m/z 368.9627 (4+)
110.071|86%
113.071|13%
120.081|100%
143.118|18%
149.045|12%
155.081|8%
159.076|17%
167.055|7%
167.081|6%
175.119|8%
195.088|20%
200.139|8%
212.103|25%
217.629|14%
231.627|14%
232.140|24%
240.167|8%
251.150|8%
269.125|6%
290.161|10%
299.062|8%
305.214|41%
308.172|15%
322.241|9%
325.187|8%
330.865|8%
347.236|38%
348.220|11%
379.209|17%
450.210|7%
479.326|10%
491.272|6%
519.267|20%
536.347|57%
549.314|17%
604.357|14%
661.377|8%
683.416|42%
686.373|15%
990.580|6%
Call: [TMTpro]-TGPNLHGLFGR
Certainty: almost certain
Other candidates: none close
Modified residues: a TMTpro tag on the N-terminus
Matched intensity: 47%
Bonds covered: 6 of 10
Stretches of unproven order: T1-L5
Peak identities: imm. F 120.081, imm. H 110.071, cleaved tag 305.214, y2+ 232.140, int(PNLHG) 519.267, y3+ 379.209, y5+ 549.314, y6+ 686.373, int(LHG) 308.172, int(PNL) 325.187, y1+ 175.119, int(GPN) 269.125, b7++ 491.272

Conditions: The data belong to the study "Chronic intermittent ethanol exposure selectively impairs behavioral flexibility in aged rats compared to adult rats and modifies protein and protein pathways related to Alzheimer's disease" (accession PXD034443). The biological material was derived from Rattus norvegicus. Sample conditions: material: hippocampus; time: aged (70 weeks old at start); tmt mix: ethanol gavage and water gavage rats; fraction: 9. Digestion protease: trypsin. Data were collected on Q Exactive HF.